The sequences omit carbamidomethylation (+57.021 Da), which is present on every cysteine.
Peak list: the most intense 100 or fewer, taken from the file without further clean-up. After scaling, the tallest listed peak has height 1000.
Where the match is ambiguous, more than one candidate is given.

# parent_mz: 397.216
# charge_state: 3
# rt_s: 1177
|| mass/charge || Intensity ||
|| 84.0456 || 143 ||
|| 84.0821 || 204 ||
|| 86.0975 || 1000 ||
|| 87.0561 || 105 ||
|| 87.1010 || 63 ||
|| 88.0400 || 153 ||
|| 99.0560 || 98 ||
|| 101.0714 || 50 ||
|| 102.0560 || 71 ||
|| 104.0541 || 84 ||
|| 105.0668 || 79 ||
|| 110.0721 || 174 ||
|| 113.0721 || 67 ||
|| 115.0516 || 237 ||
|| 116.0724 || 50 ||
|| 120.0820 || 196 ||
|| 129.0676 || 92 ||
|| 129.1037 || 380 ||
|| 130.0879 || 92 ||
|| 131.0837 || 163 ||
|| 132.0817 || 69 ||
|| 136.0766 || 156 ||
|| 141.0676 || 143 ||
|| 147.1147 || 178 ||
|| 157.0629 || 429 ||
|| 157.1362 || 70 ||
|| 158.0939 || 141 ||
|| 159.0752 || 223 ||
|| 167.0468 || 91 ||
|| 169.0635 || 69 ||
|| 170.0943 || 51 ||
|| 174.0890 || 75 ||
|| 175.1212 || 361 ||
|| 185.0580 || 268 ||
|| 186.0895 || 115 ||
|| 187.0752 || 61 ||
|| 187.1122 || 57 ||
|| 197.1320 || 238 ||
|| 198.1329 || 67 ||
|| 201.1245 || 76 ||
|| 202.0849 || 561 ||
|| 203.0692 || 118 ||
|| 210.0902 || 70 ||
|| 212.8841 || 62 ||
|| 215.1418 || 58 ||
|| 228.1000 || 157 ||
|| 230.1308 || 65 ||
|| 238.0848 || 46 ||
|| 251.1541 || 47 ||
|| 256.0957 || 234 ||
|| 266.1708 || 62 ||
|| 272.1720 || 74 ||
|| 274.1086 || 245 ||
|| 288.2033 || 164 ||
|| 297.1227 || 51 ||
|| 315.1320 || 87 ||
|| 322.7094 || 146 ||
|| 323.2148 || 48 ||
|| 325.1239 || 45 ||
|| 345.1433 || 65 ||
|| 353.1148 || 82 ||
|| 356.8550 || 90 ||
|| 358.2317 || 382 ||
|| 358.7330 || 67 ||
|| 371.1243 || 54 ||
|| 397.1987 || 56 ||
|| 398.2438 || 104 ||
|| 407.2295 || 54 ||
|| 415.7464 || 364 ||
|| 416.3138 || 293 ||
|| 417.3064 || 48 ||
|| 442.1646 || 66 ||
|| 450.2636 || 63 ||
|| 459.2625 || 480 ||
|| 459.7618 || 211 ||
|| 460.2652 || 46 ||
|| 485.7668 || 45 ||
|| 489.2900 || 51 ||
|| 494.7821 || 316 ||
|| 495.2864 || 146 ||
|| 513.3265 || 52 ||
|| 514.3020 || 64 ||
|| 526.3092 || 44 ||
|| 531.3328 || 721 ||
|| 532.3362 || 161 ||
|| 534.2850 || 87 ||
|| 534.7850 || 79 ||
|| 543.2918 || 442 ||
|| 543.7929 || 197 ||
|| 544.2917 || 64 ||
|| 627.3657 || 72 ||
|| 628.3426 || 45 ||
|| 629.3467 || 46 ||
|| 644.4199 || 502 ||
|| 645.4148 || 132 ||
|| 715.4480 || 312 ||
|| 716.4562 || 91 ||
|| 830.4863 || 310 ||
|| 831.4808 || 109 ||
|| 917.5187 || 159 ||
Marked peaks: 175.1212: y(1) | 288.2033: y(2) | 531.3328: y(4) | 266.1708: y(4)²⁺ | 644.4199: y(5) | 322.7094: y(5)²⁺ | 358.2317: y(6)²⁺ | 830.4863: y(7) | 415.7464: y(7)²⁺ | 917.5187: y(8) | 459.2625: y(8)²⁺ | 494.7821: y(9)²⁺ | 202.0849: b(2) | 158.0939: y(1)-NH3 | 513.3265: y(4)-H2O | 514.3020: y(4)-NH3 | 407.2295: y(7)-NH3²⁺ | 543.2918: y(10)-NH3²⁺ | 185.0580: b(2)-NH3 | 256.0957: b(3)-NH3 | 174.0890: a(2) | 186.0895: NA internal | 187.0752: DA internal | 203.0692: SD internal | 274.1086: ASD internal | 345.1433: ASDA internal | 84.0821: immonium K-NH3 | 86.0975: immonium L/I | 87.0561: immonium N | 88.0400: immonium D | 87.1010: immonium L/I M+1 | 358.7330: y(6)²⁺ M+1 | 459.7618: y(8)²⁺ M+1 | 460.2652: y(8)²⁺ M+2 | 495.2864: y(9)²⁺ M+1 | 532.3362: y(4) M+1 | 543.7929: y(10)-NH3²⁺ M+1 | 544.2917: y(10)-NH3²⁺ M+2
Possible peptides:
#1 SNASDALDKIR (prob. 0.99)
Modifications: none; Formula: C48H84N16O19; Calculated monoisotopic mass: 1188.6099 Da; Matched intensity: 57%; Bonds covered: 8 of 10; Termini: one end was not made by the enzyme

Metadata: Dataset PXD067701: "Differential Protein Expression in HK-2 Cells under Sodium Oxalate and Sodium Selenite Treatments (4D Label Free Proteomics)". Organism of origin: Homo sapiens. Urea lysis, FASP trypsin digestion; nanoLC (EASY nLC 1200, 30 cm C18, 150 min gradient) on Q Exactive HF-X, data-dependent acquisition, HCD top 60. The sample: strain: HK-2; material: cells. Cleaved with trypsin. Acquired with HCD fragmentation.